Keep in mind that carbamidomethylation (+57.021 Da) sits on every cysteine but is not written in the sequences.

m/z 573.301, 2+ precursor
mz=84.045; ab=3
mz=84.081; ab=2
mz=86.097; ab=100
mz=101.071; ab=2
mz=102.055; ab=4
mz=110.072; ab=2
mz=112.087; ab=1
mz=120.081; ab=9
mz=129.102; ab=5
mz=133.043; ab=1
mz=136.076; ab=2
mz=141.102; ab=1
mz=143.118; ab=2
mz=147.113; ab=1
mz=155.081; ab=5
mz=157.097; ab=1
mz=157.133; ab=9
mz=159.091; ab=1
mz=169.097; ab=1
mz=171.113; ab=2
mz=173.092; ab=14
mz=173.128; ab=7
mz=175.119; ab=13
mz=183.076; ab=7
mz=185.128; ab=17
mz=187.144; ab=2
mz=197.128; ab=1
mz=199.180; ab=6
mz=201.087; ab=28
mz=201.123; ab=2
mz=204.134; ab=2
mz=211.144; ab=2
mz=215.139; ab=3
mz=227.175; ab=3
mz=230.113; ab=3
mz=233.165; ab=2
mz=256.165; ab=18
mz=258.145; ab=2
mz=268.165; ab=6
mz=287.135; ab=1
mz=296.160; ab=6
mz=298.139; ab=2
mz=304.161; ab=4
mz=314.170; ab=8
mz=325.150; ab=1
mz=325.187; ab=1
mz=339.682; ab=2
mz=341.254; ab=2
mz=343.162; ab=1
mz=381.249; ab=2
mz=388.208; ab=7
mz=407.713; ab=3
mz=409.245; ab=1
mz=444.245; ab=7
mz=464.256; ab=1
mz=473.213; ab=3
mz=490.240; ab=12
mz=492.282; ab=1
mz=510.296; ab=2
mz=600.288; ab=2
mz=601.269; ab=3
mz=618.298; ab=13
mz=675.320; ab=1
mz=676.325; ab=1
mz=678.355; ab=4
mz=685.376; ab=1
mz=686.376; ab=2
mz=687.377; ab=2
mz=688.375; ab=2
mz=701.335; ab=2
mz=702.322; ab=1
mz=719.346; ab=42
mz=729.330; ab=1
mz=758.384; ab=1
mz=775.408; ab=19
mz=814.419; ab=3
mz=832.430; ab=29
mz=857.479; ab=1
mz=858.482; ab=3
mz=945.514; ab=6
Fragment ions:
84.045  imm(E-H2O)
86.097  imm(L/I)
101.071  imm(Q)
102.055  a1
112.087  imm(R-NH3)
157.133  int AI-CO
159.091  imm(W)
173.092  a2
175.119  y1
183.076  b2-H2O
185.128  int AI
187.144  int LT-CO
197.128  int LT-H2O
199.180  int IL-CO
201.087  b2
215.139  int LT
227.175  int IL
230.113  int TQ
287.135  y2-NH3
296.160  b3-H2O
304.161  y2
314.170  b3
407.713  y6-H2O^2
409.245  b4-H2O
464.256  y7-H2O^2
473.213  y3-NH3
490.240  y3
510.296  b5-H2O
600.288  y4-H2O
601.269  y4-NH3
618.298  y4
701.335  y5-H2O
702.322  y5-NH3
719.346  y5
814.419  y6-H2O
832.430  y6
945.514  y7
Possible sequences:
1) EAILTQWER, probability 99%
Chemical formula: C51H80N14O16 | Matched intensity: 72% | Bond coverage: 7 of 8 | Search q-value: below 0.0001 | Protein match: Flavin-containing monooxygenase (LOC127350435, A0A8C4GG00) | Position in protein: 489-497 | Organism: Dicentrarchus labrax

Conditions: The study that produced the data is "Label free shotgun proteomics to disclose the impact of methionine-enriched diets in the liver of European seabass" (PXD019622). Taxon: Dicentrarchus labrax. Sample conditions: material: liver; time: 85 days of feeding. Peptides were generated by digestion with trypsin. Which instrument? Q Exactive.